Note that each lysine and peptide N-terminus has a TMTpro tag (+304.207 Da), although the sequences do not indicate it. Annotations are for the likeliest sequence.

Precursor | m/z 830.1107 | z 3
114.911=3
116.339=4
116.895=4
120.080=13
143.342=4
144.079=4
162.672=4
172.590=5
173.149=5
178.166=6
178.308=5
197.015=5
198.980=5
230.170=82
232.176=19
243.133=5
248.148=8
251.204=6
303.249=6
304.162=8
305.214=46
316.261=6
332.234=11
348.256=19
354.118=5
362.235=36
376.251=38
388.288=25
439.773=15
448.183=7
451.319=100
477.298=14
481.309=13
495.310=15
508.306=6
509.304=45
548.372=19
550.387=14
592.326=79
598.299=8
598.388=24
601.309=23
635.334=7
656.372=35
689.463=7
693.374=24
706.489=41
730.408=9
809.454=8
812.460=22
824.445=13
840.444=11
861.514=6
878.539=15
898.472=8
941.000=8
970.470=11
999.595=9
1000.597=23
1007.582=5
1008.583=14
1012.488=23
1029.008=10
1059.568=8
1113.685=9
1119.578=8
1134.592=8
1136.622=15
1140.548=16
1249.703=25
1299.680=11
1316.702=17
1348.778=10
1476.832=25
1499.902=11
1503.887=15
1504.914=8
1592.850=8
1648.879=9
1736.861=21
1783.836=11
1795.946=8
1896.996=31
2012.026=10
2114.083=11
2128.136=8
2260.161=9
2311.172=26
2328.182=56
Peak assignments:
451.32	y1
550.39	y2
706.49	y3
878.54	y5
439.77	y5++
1007.58	y6
1136.62	y7
1249.70	y8
1348.78	y9
1476.83	y10
1648.88	y12
1795.95	y13
898.47	y13++
1897.00	y14
689.46	y3-NH3
861.51	y5-NH3
730.41	y10-NH3++
824.45	precursor-NH3+++
448.18	int FGDQ
120.08	imm. F
305.21	cleaved tag
Proposed peptide: TWTFGDQVLEEGDRVK
Certainty: 90%
Alternative assignments: none
Elemental formula: C99[13C]14H176N24[15N]4O34; Backbone bonds with an ion: 12 of 15; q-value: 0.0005; From protein: Titin (Ttn, A2ASS6); Protein's organism: Mus musculus

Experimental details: Sample from Mus musculus. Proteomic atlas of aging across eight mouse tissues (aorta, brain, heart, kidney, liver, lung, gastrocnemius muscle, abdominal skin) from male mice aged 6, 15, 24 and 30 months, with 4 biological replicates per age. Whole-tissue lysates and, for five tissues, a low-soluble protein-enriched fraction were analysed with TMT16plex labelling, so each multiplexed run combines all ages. Conditions of this sample: strain: C57BL/6J; genotype: wild type; mixed in run: ages 6, 15, 24 and 30 months. The proteins underwent trypsin digestion. Source instrument: Orbitrap Fusion Lumos.